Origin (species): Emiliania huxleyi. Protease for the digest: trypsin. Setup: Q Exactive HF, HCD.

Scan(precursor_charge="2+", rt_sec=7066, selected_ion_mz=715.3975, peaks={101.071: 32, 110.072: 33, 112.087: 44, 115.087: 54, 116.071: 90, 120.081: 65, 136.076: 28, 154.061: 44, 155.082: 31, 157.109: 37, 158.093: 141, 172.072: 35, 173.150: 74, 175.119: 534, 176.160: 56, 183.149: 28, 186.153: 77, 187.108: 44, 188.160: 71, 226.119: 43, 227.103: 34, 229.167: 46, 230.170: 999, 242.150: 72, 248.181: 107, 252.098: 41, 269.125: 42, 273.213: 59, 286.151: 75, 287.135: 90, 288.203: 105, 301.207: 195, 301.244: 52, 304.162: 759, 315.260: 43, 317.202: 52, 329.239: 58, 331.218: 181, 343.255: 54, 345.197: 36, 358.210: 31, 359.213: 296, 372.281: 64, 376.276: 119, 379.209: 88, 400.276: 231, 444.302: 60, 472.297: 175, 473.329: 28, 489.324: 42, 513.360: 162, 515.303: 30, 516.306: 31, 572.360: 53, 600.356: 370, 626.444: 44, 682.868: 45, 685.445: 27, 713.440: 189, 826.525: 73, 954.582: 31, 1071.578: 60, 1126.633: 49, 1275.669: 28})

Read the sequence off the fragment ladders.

Precursor at m/z 715.3975 and 2+, hence neutral mass 1428.780 Da.

y ladder, read from the C-terminal end, beginning with water plus a proton (19.018):
y1 175.119: +156.101 = R
y2 304.162: +129.043 = E
y? 1071.578: +767.416 = an unassigned stretch
MH+ minus the last y ion: 358.21 = E with the terminal +229.16

The b series is read from the N-terminus and starts from a proton (1.007):
b1 359.213: +358.206 = E with the terminal +229.16
b2 472.297: +113.084 = L/I
b3 600.356: +128.059 = Q
b4 713.440: +113.084 = L/I
b5 826.525: +113.085 = L/I
b6 954.582: +128.057 = Q
b8 1126.633: +172.051 = a gap (could be D + G, in either order)
Remainder from the last b ion to MH+ minus water: 285.14 = a gap (could be E + R, or V + W, in either order)

Reading, N- to C-terminus: (+229.16)-ELQLLQ<172.051>ER (unresolved stretches are given as masses). Each L may be isoleucine.

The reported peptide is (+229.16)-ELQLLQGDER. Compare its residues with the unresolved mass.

172.051 Da is GD, whose residues add up to 172.048.
Calculated mass 1428.778 Da; observed 1428.780 Da.

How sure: 99%
Explained peaks:
| m/z | ion |
|---|---|
| 101.071 | imm Q |
| 112.087 | imm R-NH3 |
| 157.109 | y1-H2O |
| 158.093 | y1-NH3 |
| 175.119 | y1 |
| 230.170 | whole tag |
| 242.150 | int(LQ) |
| 286.151 | y2-H2O |
| 287.135 | y2-NH3 |
| 304.162 | y2 |
| 331.218 | a1 |
| 359.213 | b1 |
| 444.302 | a2 |
| 472.297 | b2 |
| 572.360 | a3 |
| 600.356 | b3 |
| 685.445 | a4 |
| 713.440 | b4 |
| 826.525 | b5 |
| 954.582 | b6 |
| 1071.578 | y9 |
| 1126.633 | b8 |